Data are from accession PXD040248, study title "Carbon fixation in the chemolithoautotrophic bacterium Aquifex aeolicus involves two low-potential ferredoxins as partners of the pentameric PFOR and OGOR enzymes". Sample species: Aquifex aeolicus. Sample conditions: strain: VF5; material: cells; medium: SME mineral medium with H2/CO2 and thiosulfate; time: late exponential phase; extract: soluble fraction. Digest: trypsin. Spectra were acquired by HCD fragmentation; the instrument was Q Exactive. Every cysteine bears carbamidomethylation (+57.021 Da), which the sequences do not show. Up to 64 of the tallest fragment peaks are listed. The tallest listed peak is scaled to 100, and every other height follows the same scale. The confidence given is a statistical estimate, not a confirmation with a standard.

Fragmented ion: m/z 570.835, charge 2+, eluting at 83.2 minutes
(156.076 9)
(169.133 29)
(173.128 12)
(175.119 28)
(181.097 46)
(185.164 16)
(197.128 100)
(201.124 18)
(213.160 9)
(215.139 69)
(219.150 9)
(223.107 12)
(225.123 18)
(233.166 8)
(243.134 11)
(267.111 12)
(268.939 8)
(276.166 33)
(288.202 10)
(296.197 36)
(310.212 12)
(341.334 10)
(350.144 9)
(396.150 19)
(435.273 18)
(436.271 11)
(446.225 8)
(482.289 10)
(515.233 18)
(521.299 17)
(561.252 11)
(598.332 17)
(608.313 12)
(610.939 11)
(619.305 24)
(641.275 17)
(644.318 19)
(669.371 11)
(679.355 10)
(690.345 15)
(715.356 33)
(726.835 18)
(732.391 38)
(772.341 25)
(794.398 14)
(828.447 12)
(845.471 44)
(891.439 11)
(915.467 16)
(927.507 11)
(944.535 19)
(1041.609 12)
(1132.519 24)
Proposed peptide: VPVIIVEDTR, probability 99%
Modifications: none | Backbone bonds with an ion: 7 of 9 | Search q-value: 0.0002 | Protein's organism: Aquifex aeolicus | Order not shown by the fragments: V6-D8
Matched peaks:
169.133 → a2
175.119 → y1
185.164 → internal-VI-28
197.128 → b2
213.160 → internal-VI
276.166 → y2
296.197 → b3
310.212 → internal-PVI
521.299 → y9^2
619.305 → y5
715.356 → y6-17
732.391 → y6
828.447 → y7-17
845.471 → y7
927.507 → y8-17
944.535 → y8